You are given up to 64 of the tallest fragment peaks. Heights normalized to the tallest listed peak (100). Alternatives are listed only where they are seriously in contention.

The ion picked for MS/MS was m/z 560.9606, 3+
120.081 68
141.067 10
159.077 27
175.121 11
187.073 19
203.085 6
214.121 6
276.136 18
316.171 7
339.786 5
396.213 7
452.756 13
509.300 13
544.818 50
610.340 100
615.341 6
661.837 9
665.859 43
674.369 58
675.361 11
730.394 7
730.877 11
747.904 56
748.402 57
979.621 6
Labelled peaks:
175.121,y1
396.213,y6^2
452.756,y7^2
509.300,y8^2
544.818,y9^2
610.340,y10^2
674.369,y11^2
747.904,y12^2
187.073,b2
665.859,y11-NH3^2
159.077,a2
203.085,MA internal
276.136,FQ internal
316.171,MAI internal
120.081,F immonium
748.402,y12^2 isotope
Match: GEFQMAIIVETMRR, probability 0.99
PTMs: none
Theoretical neutral mass: 1679.8487 Da
Bond coverage: 8 of 13
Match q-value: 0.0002
Source protein: Large ribosomal subunit assembly factor BipA (typA, A0A4P6HLH3)
Position in protein: 367-380
Order not shown by the fragments: G1-E2, V9-R13

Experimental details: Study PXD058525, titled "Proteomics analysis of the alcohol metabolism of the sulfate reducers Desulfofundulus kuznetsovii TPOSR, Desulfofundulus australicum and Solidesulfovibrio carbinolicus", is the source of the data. Enzyme used for proteolysis: trypsin. How were the spectra acquired? On Orbitrap Exploris 480, using HCD.